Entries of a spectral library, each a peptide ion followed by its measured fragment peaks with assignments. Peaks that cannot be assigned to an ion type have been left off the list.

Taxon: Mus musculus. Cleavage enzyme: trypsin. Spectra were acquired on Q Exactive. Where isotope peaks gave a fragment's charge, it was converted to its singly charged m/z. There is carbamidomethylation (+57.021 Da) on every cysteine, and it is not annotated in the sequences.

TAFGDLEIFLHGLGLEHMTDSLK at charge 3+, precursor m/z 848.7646
110.072	16	imm. H
120.081	100	imm. F
129.102	9	y1-18
130.087	6	y1-17
145.097	86	a2
147.113	12	y1
171.113	3	int(GL)
173.092	56	b2
177.102	4	int(FG-28)
191.118	10	int(AF-28)
201.124	6	int(SL)
205.097	8	int(FG)
215.139	4	int(LE-28)
219.113	4	int(AF)
229.118	3	int(DL)
243.134	9	int(LE)
260.196	4	y2
261.160	5	int(IF)
286.138	6	int(GDL)
308.171	3	int(LHG)
320.124	34	int(FGD)
320.162	5	b3
347.229	17	y3
356.220	4	int(LEI)
358.164	6	int(DLE)
390.203	5	int(EIF)
398.219	4	int(FLH)
415.182	7	int(GDLE)
433.209	4	int(FGDL)
462.257	6	y4
474.199	4	b5-18
503.286	3	int(LEIF)
528.269	5	y9-18^2+
694.345	10	y6
831.406	18	y7
960.445	5	y8
1130.552	23	y10
1243.636	11	y11
1300.658	48	y12
1419.693	4	y13-18
1437.714	60	y13
1550.800	20	y14
1679.844	7	y15-18
1697.871	40	y15
1793.925	4	y16-17
1810.949	28	y16
1939.995	24	y17
2053.079	24	y18
2225.124	40	y20
2354.194	3	y21-18
Estimated probability: 0.99

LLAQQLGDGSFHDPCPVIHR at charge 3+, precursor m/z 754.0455
110.072	16	imm. H
120.081	16	imm. F
175.119	22	y1
199.181	58	a2
227.176	39	b2
274.118	10	int(GSF-18)
292.129	41	int(GSF)
298.209	8	b3
299.171	35	int(QLG)
312.180	17	y2
328.161	9	int(AQQ)
425.265	10	y3
441.243	5	int(LAQQ)
621.384	18	y5
878.467	100	y7
993.486	15	y8
1130.555	11	y9
1421.671	30	y12
1536.694	6	y13
1593.722	38	y14
1706.808	29	y15
2033.964	31	y18
Estimated probability: 0.99